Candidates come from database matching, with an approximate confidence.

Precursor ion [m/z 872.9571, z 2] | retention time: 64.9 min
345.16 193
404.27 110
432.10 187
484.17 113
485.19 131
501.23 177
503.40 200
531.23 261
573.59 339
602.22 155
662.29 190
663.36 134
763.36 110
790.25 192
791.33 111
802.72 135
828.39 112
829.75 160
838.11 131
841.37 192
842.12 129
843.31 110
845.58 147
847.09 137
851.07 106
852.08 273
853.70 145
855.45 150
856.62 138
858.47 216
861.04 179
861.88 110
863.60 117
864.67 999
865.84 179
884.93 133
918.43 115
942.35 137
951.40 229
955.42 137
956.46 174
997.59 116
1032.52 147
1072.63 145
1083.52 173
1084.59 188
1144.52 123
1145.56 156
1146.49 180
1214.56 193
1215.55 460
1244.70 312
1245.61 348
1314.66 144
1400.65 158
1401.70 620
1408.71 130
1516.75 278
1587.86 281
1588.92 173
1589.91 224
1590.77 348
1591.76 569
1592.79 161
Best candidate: [+229.1629]-DSVMQQNLVYYR
Chance of being right: 0.99
Other contenders: none found
Mods: a TMT 6/10/11-plex tag on the N-terminus
Theoretical neutral mass: 1743.8817 Da
Explained intensity: 24%
Bond coverage: 9 of 11
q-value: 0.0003
Protein match: Endoplasmic reticulum protein SC65 (P3H4, Q92791)
Location: 326-337
Observed mass: 1743.900 Da
Order not fixed by the main ion series: Y10-R12
Fragment matches:
345.16 193 b1
404.27 110 a2
432.10 187 b2
484.17 113 y3-NH3
485.19 131 ?
501.23 177 y3
503.40 200 a3
531.23 261 b3
573.59 339 ?
602.22 155 ?
662.29 190 b4
663.36 134 ?
763.36 110 ?
790.25 192 b5
791.33 111 b5 M+1
802.72 135 ?
828.39 112 ?
829.75 160 ?
838.11 131 ?
841.37 192 ?
842.12 129 ?
843.31 110 ?
845.58 147 ?
847.09 137 ?
851.07 106 ?
852.08 273 ?
853.70 145 ?
855.45 150 ?
856.62 138 ?
858.47 216 ?
861.04 179 ?
861.88 110 ?
863.60 117 ?
864.67 999 ?
865.84 179 ?
884.93 133 ?
918.43 115 b6
942.35 137 ?
951.40 229 ?
955.42 137 y7
956.46 174 ?
997.59 116 ?
1032.52 147 b7
1072.63 145 ?
1083.52 173 y8
1084.59 188 ?
1144.52 123 ?
1145.56 156 b8
1146.49 180 ?
1214.56 193 y9
1215.55 460 ?
1244.70 312 b9
1245.61 348 ?
1314.66 144 ?
1400.65 158 y11
1401.70 620 ?
1408.71 130 ?
1516.75 278 ?
1587.86 281 ?
1588.92 173 ?
1589.91 224 ?
1590.77 348 ?
1591.76 569 ?
1592.79 161 ?

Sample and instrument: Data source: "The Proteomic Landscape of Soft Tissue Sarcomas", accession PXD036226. This one is from Homo sapiens. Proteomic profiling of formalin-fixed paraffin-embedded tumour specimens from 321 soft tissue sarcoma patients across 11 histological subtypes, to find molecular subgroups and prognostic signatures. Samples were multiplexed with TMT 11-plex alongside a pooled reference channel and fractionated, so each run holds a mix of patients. The sample: material: formalin-fixed paraffin-embedded tumour tissue; clinical group: soft tissue sarcoma; mixed: 10 sarcoma patient samples plus pooled reference; fraction: high-pH fraction 04. Digestion of the proteins employed trypsin. The fragmentation method was CID, and the measurements were made on Orbitrap Fusion Lumos. Fragment m/z values are accurate only to about 0.5.